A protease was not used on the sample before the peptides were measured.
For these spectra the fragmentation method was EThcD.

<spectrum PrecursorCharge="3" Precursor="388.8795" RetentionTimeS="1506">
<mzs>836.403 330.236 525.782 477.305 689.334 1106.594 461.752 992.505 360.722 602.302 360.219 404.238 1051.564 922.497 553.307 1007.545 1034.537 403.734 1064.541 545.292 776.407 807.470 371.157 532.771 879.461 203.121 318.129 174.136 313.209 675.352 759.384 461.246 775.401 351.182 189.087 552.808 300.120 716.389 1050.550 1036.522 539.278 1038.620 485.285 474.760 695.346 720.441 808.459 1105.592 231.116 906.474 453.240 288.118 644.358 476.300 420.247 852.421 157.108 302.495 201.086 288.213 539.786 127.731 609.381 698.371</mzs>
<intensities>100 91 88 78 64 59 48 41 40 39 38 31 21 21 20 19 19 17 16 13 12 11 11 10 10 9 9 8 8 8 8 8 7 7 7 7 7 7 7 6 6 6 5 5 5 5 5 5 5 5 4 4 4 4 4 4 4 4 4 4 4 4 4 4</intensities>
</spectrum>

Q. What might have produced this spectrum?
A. RRFSRSDQL
Match confidence: 0.99

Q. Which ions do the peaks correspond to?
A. z_7 (836.40), c_2 (330.24), c_8++ (525.78), c_3 (477.31), z_6 (689.33), c_7++ (461.75), z_8 (992.51), c_5++ (360.72), z_5 (602.30), c_6++ (404.24), c_7 (922.50), c_6 (807.47), c_1 (174.14), b_2 (313.21), c_8 (1050.55), c_5 (720.44), b_7++ (453.24), c_3-H (476.30), y_7 (852.42), b_2++ (157.11)

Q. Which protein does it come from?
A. Wilms tumor protein (WT1, P19544), residues 362 to 370.

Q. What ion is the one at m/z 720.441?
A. The peak at m/z 720.441 comes from c_5, that is, the first 5 residues (RRFSR), charge 1+.

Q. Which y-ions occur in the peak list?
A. y7.

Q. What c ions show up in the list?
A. c1, c2, c3, c5, c6, c7 and c8.